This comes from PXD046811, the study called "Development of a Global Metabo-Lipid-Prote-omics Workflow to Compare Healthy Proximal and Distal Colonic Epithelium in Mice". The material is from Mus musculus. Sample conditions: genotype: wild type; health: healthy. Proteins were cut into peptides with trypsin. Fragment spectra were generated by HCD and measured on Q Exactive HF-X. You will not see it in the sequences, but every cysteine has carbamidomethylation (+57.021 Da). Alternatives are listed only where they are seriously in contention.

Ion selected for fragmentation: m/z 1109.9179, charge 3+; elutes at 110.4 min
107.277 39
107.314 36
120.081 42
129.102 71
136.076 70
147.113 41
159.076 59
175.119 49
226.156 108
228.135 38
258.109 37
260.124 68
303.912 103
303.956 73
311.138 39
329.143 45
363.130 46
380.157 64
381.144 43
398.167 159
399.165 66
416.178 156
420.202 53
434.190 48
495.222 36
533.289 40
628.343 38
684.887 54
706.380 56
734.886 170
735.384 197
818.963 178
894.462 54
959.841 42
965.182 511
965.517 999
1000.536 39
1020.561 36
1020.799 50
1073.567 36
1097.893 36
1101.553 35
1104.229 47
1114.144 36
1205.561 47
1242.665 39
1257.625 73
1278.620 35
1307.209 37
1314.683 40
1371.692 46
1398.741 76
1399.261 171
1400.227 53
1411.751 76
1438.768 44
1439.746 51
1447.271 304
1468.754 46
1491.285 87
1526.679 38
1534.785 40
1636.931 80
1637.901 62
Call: TGTSSPPSEQELLSYIPKPLQWQVNTANIK with an M+1 precursor - high
Elemental formula: C149H236N38O48
Calculated monoisotopic mass: 3325.7194 Da
Share of listed intensity explained: 26%
Measured neutral mass: 3326.732 Da (M+1 peak)
Order taken from the database: T1-G2, P7-L13, S14-I16, P17-K18, P19-Q21, W22-I29
Ion assignments: y1-H2O 129.102 | immonium Y 136.076 | y1 147.113 | b2 159.076 | b3 260.124 | b4-H2O 329.143 | b5-H2O 416.178 | b5 434.190 | y12++ 706.380 | y14++ 818.963 | y17++ 1000.536 | y9 1073.567 | y24++ 1398.741 | y12 1411.751 | y25-NH3++ 1438.768 | y25++ 1447.271 | b27-NH3++ 1468.754 | y14 1636.931